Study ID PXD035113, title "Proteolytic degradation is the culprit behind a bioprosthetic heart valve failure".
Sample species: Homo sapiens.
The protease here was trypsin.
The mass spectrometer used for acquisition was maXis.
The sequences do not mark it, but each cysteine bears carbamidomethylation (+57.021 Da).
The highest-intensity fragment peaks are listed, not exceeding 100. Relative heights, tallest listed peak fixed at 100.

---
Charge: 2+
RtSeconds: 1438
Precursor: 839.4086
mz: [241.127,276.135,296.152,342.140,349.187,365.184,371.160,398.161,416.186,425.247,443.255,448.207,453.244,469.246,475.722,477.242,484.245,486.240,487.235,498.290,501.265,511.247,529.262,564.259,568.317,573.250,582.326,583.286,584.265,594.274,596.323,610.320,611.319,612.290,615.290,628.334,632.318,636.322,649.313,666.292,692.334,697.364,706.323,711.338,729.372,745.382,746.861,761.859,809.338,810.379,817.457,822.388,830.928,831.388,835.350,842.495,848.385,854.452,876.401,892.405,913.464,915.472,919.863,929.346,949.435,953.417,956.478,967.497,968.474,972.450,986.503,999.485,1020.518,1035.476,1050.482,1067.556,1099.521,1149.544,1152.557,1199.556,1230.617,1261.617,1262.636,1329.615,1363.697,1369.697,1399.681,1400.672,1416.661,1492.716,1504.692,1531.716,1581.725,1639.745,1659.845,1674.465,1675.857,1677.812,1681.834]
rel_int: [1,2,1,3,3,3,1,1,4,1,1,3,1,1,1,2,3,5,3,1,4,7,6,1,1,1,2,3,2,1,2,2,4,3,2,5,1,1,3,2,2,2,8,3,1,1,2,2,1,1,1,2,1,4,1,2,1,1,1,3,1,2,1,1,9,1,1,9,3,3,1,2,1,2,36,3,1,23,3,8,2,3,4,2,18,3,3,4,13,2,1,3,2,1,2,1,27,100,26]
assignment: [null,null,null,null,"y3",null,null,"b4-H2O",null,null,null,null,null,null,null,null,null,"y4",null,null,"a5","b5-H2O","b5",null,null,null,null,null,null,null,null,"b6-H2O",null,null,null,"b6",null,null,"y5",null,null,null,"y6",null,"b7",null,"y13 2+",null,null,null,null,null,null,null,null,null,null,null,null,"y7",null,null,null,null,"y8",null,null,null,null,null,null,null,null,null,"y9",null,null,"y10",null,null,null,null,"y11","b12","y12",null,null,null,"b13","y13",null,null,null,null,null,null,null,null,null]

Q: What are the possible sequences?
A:
1) GQETLVTGWGYHSSR: highly likely